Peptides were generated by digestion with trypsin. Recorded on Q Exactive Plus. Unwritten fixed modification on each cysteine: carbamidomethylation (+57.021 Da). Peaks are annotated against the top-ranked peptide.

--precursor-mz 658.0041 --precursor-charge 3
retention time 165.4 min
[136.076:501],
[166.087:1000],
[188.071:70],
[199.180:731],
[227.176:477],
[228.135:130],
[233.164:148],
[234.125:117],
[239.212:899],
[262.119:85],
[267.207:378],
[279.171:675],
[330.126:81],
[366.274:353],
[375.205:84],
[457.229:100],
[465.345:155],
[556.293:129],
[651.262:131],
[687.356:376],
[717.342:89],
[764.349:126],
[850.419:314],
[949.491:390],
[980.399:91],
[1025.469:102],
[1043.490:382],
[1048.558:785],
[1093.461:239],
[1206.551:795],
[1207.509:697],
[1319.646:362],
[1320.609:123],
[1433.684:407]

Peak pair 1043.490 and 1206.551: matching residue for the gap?
Difference 163.061, in line with tyrosine (Y) (residue mass 163.063).

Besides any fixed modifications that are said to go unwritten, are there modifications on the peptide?
The answer is no.

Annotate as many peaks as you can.
136.08 (immonium Y), 166.09 (y1), 199.18 (a2), 227.18 (b2), 228.14 (int LN), 234.13 (int NF-CO), 262.12 (int NF), 279.17 (y2), 375.21 (int LNF), 457.23 (b4), 556.29 (b5), 717.34 (b12(2+)), 1025.47 (b9-H2O), 1043.49 (b9), 1206.55 (b10), 1319.65 (b11), 1433.68 (b12)

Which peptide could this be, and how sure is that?
ILDDVKEDDYLNFILF, probability 0.99